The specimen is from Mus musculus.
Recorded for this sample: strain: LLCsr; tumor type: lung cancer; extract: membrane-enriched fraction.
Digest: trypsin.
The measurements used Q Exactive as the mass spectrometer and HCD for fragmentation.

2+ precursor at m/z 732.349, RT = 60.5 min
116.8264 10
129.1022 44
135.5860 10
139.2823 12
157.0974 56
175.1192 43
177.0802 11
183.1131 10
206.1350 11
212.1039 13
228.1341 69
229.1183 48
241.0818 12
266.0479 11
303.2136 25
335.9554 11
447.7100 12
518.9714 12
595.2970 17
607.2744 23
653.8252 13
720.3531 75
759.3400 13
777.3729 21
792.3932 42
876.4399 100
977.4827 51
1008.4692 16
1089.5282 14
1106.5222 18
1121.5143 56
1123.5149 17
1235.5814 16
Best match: IDEETGVIETSDR
Conf.: confident, 99%
Other contenders: none close
Chemical formula: C59H98N16O27 | Bonds covered: 7 of 12 | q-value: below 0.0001 | Precursor neutral mass: 1462.683 Da | Order taken from the database: I1-D2, G6-V7, E9-D12
Peak assignments:
116.8264 10 unassigned
129.1022 44 int GV-CO
135.5860 10 unassigned
139.2823 12 unassigned
157.0974 56 int GV
175.1192 43 y(1)
177.0802 11 unassigned
183.1131 10 unassigned
206.1350 11 unassigned
212.1039 13 unassigned
228.1341 69 unassigned
229.1183 48 b(2)
241.0818 12 unassigned
266.0479 11 unassigned
303.2136 25 unassigned
335.9554 11 unassigned
447.7100 12 unassigned
518.9714 12 unassigned
595.2970 17 unassigned
607.2744 23 y(5)
653.8252 13 unassigned
720.3531 75 y(6)
759.3400 13 unassigned
777.3729 21 unassigned
792.3932 42 unassigned
876.4399 100 y(8)
977.4827 51 y(9)
1008.4692 16 unassigned
1089.5282 14 unassigned
1106.5222 18 y(10)
1121.5143 56 unassigned
1123.5149 17 unassigned
1235.5814 16 y(11)